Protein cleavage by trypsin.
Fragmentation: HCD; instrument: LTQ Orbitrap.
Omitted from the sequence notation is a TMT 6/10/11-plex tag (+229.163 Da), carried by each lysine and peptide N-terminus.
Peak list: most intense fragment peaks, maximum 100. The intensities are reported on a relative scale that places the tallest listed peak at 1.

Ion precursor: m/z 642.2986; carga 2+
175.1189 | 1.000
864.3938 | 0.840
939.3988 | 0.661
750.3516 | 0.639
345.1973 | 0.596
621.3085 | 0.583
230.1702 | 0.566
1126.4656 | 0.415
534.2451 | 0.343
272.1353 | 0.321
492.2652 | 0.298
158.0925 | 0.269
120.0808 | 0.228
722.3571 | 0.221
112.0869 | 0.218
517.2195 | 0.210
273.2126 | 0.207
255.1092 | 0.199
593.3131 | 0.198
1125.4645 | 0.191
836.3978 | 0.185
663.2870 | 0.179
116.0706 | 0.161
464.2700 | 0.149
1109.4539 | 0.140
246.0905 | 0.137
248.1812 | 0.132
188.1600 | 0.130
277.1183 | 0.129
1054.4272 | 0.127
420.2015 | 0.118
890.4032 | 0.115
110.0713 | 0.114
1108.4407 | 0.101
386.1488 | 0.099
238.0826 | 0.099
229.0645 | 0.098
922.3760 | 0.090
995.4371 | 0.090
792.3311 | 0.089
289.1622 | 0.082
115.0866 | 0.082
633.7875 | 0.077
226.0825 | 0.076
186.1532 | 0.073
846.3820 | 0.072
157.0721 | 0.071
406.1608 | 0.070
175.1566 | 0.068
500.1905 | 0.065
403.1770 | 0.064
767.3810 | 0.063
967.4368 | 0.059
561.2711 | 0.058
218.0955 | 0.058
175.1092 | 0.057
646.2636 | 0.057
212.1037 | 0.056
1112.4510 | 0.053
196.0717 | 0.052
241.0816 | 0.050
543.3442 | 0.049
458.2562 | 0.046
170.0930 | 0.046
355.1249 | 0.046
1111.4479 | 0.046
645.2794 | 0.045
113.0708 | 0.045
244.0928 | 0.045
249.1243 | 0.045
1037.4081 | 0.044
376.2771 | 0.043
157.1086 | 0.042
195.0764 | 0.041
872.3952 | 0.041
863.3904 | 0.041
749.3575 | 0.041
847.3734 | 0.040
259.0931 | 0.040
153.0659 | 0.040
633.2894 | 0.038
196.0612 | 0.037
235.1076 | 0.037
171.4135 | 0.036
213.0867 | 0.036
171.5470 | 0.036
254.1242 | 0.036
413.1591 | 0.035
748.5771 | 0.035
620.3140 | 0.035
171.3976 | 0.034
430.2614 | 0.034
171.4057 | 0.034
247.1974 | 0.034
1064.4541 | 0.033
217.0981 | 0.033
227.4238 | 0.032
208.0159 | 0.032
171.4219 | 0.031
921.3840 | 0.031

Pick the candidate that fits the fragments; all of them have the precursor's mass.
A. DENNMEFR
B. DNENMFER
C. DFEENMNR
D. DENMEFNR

Answer: C
A count of matched b and y ions gives 3 for A, 3 for B, 13 for C and 5 for D.

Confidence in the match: 0.99
Annotation:
175.1189	y1
864.3938	b5
939.3988	y7
750.3516	b4
345.1973	b1
621.3085	b3
230.1702	intact tag
534.2451	y4
272.1353	y2-NH3
492.2652	b2
158.0925	y1-NH3
120.0808	F immonium
722.3571	a4
112.0869	R-NH3 immonium
517.2195	y4-NH3
593.3131	a3
836.3978	a5
663.2870	y5
464.2700	a2
246.0905	NM internal
277.1183	FE internal
420.2015	y3
922.3760	y7-NH3
995.4371	b6
792.3311	y6
289.1622	y2
633.7875	precursor-NH3^2
226.0825	EN-H2O internal
846.3820	b5-H2O
406.1608	FEE internal
403.1770	y3-NH3
967.4368	a6
218.0955	NM-CO internal
646.2636	y5-NH3
241.0816	EE-H2O internal
645.2794	y5-H2O
244.0928	EN internal
249.1243	FE-CO internal
157.1086	y1-H2O
847.3734	b5-NH3
259.0931	EE internal
633.2894	precursor-H2O^2
921.3840	y7-H2O